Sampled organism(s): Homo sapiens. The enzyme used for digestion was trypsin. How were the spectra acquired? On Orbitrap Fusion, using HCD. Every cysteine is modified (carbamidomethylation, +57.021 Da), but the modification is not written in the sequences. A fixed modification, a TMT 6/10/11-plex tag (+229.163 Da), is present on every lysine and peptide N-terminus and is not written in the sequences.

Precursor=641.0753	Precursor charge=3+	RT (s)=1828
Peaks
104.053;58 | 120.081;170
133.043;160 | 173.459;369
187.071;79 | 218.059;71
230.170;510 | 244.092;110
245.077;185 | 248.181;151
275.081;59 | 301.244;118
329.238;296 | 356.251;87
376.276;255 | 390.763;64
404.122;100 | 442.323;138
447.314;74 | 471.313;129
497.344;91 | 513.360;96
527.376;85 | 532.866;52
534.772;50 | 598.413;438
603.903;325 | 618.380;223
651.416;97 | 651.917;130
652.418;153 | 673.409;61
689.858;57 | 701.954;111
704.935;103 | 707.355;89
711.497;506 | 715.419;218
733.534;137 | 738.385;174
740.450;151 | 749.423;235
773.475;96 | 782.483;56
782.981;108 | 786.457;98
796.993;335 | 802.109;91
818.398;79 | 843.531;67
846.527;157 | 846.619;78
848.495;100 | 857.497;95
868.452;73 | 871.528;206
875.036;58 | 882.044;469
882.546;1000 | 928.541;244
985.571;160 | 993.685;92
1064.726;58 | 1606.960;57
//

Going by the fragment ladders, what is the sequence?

The uncharged mass of the precursor at m/z 641.0753 (3+) is 1920.204 Da.

Reading the y ions from the C-terminus, with water plus a proton (19.018) as the start:
y1 376.276: +357.258 = K(+229.16)
y2 733.534: +357.258 = K(+229.16)
y3 846.619: +113.085 = L/I
y4 993.685: +147.066 = F
y5 1064.726: +71.041 = A
The last y ion falls 856.49 short of MH+, which corresponds to residues not identified by this step

b series, read from the N-terminus, starting from a proton (1.007):
b1 329.238: +328.231 = V with the terminal +229.16
b2 442.323: +113.085 = L/I
b3 513.360: +71.037 = A
b5 715.419: +202.059 = possibly A + M, or D + S (order not shown)
b6 786.457: +71.038 = A
b7 857.497: +71.040 = A

Result: VLA[202.059]AAAFLKK, incomplete where a mass is shown. I and L are not distinguished.

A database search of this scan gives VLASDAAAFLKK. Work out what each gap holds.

Gap 202.059 -> SD (202.059)
Total: 1920.202 Da calculated, 1920.204 Da from the precursor.

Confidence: 0.99
Fragment ions: F immonium 120.081, intact tag 230.170, a1 301.244, b1 329.238, y1 376.276, b2 442.323, y4²⁺ 497.344, b3 513.360, y5²⁺ 532.866, y7²⁺ 603.903, y9²⁺ 704.935, b5 715.419, y2 733.534, y10²⁺ 740.450, b11²⁺ 773.475, b6 786.457, y11²⁺ 796.993, y3 846.619, b7 857.497, y4 993.685, y5 1064.726